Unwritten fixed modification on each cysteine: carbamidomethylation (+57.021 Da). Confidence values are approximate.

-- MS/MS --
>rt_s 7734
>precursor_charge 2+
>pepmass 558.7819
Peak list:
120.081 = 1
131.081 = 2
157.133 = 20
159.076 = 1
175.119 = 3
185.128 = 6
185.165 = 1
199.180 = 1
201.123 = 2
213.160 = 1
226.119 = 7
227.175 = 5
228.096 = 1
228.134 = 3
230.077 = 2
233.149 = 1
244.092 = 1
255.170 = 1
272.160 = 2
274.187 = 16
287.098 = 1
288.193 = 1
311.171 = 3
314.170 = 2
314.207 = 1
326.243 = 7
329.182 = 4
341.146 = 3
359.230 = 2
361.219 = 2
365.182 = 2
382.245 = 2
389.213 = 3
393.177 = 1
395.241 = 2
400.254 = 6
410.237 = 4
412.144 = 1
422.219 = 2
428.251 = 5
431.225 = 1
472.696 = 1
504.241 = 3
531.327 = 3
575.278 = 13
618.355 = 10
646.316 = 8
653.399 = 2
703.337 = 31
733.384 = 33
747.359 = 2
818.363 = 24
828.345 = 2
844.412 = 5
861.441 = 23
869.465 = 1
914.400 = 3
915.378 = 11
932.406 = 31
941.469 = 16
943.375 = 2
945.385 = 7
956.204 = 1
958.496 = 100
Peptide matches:
  SAPQDSGLSVR	good, 90%
Mods: none
Calculated mass: 1115.5571 Da
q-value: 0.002
Species: Schaalia odontolytica
Order not fixed by the main ion series: S1-A2, G7-L8
Fragment assignments: 958.496 is y9 | 733.384 is y7 | 861.441 is y8 | 941.469 is y9-NH3 | 274.187 is y2 | 618.355 is y6 | 226.119 is internal PQ | 844.412 is y8-NH3 | 175.119 is y1 | 531.327 is y5 | 341.146 is internal PQD | 228.134 is a3 | 201.123 is internal LS | 131.081 is a2 | 361.219 is y3 | 422.219 is y8-H2O++ | 159.076 is b2 | 431.225 is y8++ | 244.092 is internal QD

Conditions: The origin of the sample is Schaalia odontolytica. Digestion: trypsin. The instrument used was Orbitrap Fusion.